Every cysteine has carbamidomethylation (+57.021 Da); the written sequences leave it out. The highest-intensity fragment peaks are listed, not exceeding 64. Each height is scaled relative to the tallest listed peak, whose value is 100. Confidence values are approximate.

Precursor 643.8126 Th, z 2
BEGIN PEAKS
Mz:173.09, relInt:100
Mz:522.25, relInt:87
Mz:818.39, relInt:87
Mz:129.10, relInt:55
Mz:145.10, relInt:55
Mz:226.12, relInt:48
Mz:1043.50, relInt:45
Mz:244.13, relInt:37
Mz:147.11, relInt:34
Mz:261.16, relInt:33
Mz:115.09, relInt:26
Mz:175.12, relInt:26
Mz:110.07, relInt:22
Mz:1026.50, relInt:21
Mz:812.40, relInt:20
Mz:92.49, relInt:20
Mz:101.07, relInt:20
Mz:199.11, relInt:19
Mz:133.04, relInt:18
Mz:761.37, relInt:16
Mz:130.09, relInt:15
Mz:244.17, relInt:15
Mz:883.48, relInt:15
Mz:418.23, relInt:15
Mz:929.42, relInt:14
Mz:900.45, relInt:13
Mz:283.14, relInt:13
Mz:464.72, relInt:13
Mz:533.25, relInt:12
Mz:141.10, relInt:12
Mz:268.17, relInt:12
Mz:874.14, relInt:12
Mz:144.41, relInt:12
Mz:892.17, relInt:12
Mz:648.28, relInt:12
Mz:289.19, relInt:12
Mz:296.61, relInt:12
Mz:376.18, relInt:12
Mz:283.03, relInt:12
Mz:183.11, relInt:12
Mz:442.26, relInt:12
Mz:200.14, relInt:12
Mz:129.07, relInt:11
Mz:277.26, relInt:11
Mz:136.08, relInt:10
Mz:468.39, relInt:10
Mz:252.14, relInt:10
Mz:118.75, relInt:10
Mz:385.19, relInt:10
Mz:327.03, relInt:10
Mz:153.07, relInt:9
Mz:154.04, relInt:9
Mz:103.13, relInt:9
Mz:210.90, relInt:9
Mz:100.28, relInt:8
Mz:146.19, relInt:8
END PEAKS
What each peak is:
m/z 147.11: y(1) +K
m/z 289.19: y(3) +AA
m/z 418.23: y(4) +E
m/z 533.25: y(5) +D
m/z 648.28: y(6) +D
m/z 761.37: y(7) +L
m/z 818.39: y(8) +G
m/z 1043.50: y(10) +PQ
m/z 522.25: y(10)++
m/z 173.09: b(2) +TA
m/z 244.13: b(3) +A
m/z 129.10: y(1)-H2O
m/z 130.09: y(1)-NH3
m/z 200.14: y(2)-H2O
m/z 929.42: y(9)-NH3
m/z 464.72: y(9)-H2O++
m/z 226.12: b(3)-H2O
m/z 145.10: a(2)
m/z 283.14: internal PQG
m/z 101.07: immonium Q
Best candidate: TAAPQGLDDEAAK
Certainty: 0.99
Lower-ranked matches: -
PTMs: none | Explained intensity: 58% | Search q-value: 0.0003 | From protein: Retinol dehydrogenase 12-like (LOC115587217, A0A671XJT4) | Organism: Sparus aurata | Observed mass: 1285.611 Da | Order not shown by the fragments: T1-A2, P4-Q5

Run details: Species of origin: Sparus aurata. Conditions of this sample: material: liver; trial: net handling; time: 45 days. The proteins had been digested by trypsin. Note that the instrument was Q Exactive.